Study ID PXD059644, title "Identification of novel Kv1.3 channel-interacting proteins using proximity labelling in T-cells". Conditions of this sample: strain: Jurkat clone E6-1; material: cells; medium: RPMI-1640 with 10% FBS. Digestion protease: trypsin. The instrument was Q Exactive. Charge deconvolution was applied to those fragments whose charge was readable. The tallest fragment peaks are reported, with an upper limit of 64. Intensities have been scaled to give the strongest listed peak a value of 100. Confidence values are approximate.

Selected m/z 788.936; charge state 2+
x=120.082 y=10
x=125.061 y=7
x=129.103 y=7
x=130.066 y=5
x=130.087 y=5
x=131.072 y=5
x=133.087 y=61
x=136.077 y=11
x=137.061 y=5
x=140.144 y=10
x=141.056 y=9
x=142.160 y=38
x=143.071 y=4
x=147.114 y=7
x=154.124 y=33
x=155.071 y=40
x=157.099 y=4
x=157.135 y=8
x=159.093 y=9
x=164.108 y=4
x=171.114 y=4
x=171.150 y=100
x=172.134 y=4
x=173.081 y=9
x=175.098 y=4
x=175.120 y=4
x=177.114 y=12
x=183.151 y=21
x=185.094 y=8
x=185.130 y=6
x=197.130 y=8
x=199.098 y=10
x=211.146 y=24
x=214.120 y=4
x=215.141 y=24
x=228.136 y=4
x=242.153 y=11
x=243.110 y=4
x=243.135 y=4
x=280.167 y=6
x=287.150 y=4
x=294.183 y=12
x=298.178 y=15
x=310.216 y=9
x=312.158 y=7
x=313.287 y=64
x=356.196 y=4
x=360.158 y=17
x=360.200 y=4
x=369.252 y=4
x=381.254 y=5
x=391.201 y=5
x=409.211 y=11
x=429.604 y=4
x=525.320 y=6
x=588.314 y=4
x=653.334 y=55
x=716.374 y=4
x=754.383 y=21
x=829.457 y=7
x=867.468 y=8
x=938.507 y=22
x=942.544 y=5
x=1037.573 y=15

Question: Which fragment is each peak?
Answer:
imm. F: 120.082
y1-H2O: 129.103
y1-NH3: 130.087
y1: 147.114
a2: 215.141
b2: 243.135
int(ISP-H2O): 280.167
y2: 294.183
int(ISP): 298.178
int(PLV): 310.216
b3-H2O: 312.158
int(PFD): 360.158
int(PLVA): 381.254
y3-H2O: 391.201
y3: 409.211
y5: 653.334
y6: 754.383
y7: 867.468
y8: 938.507
y9: 1037.573

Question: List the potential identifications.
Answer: EISPLVAITPFDFK
Estimated probability: 0.99

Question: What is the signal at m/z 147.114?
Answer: The peak at m/z 147.114 belongs to y1, i.e. the last residue (K), charge 1+.

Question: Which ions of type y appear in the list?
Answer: y1, y2, y3, y5, y6, y7, y8 and y9.

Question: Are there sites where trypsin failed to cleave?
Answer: There are none.